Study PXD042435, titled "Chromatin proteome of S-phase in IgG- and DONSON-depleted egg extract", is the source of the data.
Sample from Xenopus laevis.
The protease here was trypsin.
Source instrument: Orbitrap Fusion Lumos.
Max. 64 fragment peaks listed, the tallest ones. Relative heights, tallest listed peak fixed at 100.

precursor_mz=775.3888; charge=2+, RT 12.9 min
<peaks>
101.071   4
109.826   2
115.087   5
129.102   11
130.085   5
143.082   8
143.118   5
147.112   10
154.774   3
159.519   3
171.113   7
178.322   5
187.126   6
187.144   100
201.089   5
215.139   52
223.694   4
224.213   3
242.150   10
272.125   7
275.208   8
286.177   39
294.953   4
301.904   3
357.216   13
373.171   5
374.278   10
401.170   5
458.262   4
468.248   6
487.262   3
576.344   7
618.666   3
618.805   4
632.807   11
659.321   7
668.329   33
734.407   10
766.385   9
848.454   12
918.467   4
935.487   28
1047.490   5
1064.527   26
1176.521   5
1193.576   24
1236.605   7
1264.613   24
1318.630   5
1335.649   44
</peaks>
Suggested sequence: TIAAEESNGTSDVKK - very high
PTMs: none
Chemical formula: C63H108N18O27
Mass error: -0.1 ppm
Cleavages seen: 11 of 14
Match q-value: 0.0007
Measured neutral mass: 1548.763 Da
Ions assigned: 115.087 internal-AA-CO, 129.102 y1-H2O, 130.085 y1-NH3, 143.082 internal-AA, 147.112 y1, 187.144 a2, 201.089 internal-AE, 215.139 b2, 272.125 internal-AAE, 275.208 y2, 286.177 b3, 357.216 b4, 374.278 y3, 401.170 internal-AAEE, 468.248 y9^2, 576.344 y5, 632.807 y12^2, 659.321 y13-H2O^2, 668.329 y13^2, 734.407 y7, 766.385 parent-H2O^2, 848.454 y8, 918.467 y9-NH3, 935.487 y9, 1047.490 y10-NH3, 1064.527 y10, 1176.521 b12, 1193.576 y11, 1264.613 y12, 1318.630 y13-NH3, 1335.649 y13